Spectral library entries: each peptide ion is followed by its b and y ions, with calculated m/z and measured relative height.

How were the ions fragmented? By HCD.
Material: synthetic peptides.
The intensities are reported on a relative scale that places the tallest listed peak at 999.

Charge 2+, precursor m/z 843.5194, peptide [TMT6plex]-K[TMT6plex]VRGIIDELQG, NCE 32
```text
620.911: 999 b7^2+
685.432: 310 b8^2+
806.003: 220 b10^2+
741.974: 190 b9^2+
587.428: 80 b1
204.098: 70 y2
563.397: 50 b6^2+
1240.814: 50 b7
1369.857: 50 b8
506.855: 40 b5^2+
317.182: 20 y3
842.598: 20 b3
1099.611: 20 y10
1000.542: 10 y9
1012.703: 10 b5
1125.787: 10 b6
```

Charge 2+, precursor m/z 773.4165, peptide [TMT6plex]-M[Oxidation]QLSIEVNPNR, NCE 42
```text
175.119: 999 y1
386.215: 687 y3
599.326: 666 y5
928.485: 322 y8
500.258: 226 y4
841.453: 215 y7
1041.569: 204 y9
1169.627: 172 y10
377.206: 129 b1
705.380: 129 b4
728.369: 118 y6
505.264: 86 b2
947.507: 75 b6
289.162: 64 y2
618.348: 43 b3
818.464: 43 b5
```

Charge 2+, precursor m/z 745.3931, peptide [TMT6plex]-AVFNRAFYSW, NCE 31
```text
643.348: 999 b9^2+
292.129: 659 y2
301.207: 659 b1
599.832: 589 b8^2+
1189.579: 569 y9
400.276: 490 b2
1090.510: 460 y8
409.248: 450 b5^2+
205.097: 410 y1
518.300: 310 b7^2+
547.344: 240 b3
661.387: 180 b4
444.766: 170 b6^2+
1198.657: 140 b8
943.442: 120 y7
455.193: 100 y3
829.399: 90 y6
1035.594: 90 b7
1285.689: 80 b9
817.488: 50 b5
888.525: 30 b6
472.225: 20 y7^2+
602.261: 20 y4
```

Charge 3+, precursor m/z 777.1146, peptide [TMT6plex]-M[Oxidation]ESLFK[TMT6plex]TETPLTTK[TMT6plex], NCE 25
```text
771.418: 999 b9^2+
788.508: 444 y5
720.894: 417 b8^2+
889.556: 258 y6
912.548: 129 y12^2+
977.069: 129 y13^2+
605.849: 107 b6^2+
812.490: 89 y10^2+
1018.598: 84 y7
578.371: 80 y3
876.486: 80 b11^2+
927.010: 80 b12^2+
1119.646: 80 y8
656.373: 75 b7^2+
477.323: 67 y2
506.248: 49 b2
376.276: 40 y1
377.206: 40 b1
394.758: 31 y5^2+
738.956: 31 y9^2+
869.032: 31 y11^2+
```

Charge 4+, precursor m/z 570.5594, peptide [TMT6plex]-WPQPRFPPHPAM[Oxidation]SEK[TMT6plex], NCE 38
```text
686.877: 999 b9^2+
521.295: 869 b6^2+
376.276: 649 y1
592.350: 500 y3
416.250: 340 b1
454.241: 280 y6^2+
505.318: 260 y2
569.822: 250 b7^2+
618.348: 230 b8^2+
458.254: 200 b9^3+
447.761: 190 b5^2+
739.386: 160 y4
641.361: 110 b3
514.284: 100 b11^3+
810.423: 90 y5
514.608: 80 y11^3+
619.824: 70 y9^2+
932.490: 70 y14^2+
370.197: 60 y4^2+
770.922: 40 b11^2+
771.408: 40 y11^2+
490.605: 30 b10^3+
907.476: 30 y6
```

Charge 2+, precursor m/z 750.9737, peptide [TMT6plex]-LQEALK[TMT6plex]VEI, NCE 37
```text
571.371: 999 b6^2+
343.254: 849 b1
685.426: 829 b8^2+
671.393: 639 b4
620.905: 619 b7^2+
600.355: 589 b3
784.477: 470 b5
471.313: 390 b2
717.471: 370 y4
901.592: 310 y6
1158.693: 290 y8
830.555: 220 y5
1030.635: 190 y7
```

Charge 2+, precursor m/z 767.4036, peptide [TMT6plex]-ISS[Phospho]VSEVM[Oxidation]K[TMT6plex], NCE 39
```text
343.254: 999 b1
376.276: 749 y1
430.286: 430 b2
523.311: 80 y2
838.454: 70 y5
622.380: 40 y3
751.422: 30 y4
783.385: 30 b5
912.428: 30 b6
```

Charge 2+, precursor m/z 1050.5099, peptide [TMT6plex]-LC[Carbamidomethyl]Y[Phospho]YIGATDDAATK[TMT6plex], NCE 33
```text
376.276: 999 y1
619.398: 969 y4
343.254: 709 b1
1078.558: 549 y9
734.425: 390 y5
477.323: 360 y2
1022.462: 360 b5
909.378: 310 b4
1150.521: 300 b7
503.285: 280 b2
1481.622: 230 b10
746.315: 200 b3
1191.642: 200 y10
548.361: 190 y3
1366.595: 190 b9
849.452: 180 y6
1021.536: 180 y8
950.499: 130 y7
1597.735: 110 y12
```

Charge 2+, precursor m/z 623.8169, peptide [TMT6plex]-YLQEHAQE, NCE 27
```text
550.290: 999 b7^2+
450.742: 629 b5^2+
486.261: 579 b6^2+
763.419: 240 b4
971.515: 240 b6
900.478: 230 b5
276.119: 170 y2
347.156: 80 y3
484.215: 70 y4
634.376: 50 b3
393.234: 40 b1
506.318: 30 b2
```

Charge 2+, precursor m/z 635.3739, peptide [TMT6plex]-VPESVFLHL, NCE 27
```text
569.827: 999 b8^2+
269.161: 889 y2
1001.587: 729 b7
888.503: 310 b6
329.239: 300 b1
741.434: 190 b5
382.245: 140 y3
941.509: 140 y8
529.313: 70 y4
555.334: 50 b3
642.366: 40 b4
715.414: 20 y6
628.382: 10 y5
```